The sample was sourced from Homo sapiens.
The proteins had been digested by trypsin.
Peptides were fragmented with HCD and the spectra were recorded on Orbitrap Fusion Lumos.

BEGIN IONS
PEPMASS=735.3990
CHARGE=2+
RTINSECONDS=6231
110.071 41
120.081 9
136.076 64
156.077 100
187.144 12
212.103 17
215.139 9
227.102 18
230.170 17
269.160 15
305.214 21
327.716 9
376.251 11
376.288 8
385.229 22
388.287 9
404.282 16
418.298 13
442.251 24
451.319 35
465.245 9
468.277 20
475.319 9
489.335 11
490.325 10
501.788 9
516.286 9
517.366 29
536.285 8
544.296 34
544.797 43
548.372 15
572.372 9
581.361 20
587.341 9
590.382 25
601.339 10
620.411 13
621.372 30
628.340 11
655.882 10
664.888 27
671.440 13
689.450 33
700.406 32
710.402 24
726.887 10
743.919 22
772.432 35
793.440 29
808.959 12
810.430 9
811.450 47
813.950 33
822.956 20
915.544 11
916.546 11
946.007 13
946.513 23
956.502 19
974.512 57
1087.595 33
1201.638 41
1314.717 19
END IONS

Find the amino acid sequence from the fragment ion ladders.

Precursor (2+) at m/z 735.3990: neutral mass 1468.783 Da.

The b-ion series, read from the N-terminus, with a start of 1.007 (one proton):
b1 468.277: +467.270 = Y with the terminal +304.21
b2 581.361: +113.084 = L/I
b3 710.402: +129.041 = E
b4 811.450: +101.048 = T
b5 974.512: +163.062 = Y
b6 1087.595: +113.083 = L/I
b7 1201.638: +114.043 = N
b8 1314.717: +113.079 = L/I
What remains between the final b ion and the whole peptide (MH+, less water)? 137.06 = H

The peptide comes out as (tmtpro)-YLETYLNLH, calculated mass 1468.789 Da. Note that the steps do not separate L from I.

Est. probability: 99%
Peak labels: 156.077 [y1] | 269.160 [y2] | 468.277 [b1] | 581.361 [b2] | 710.402 [b3] | 811.450 [b4] | 974.512 [b5] | 1087.595 [b6] | 1201.638 [b7] | 1314.717 [b8] | 793.440 [b4-H2O] | 956.502 [b5-H2O] | 946.513 [a5] | 726.887 [precursor-NH3²⁺] | 110.071 [imm H] | 136.076 [imm Y] | 305.214 [cleaved tag]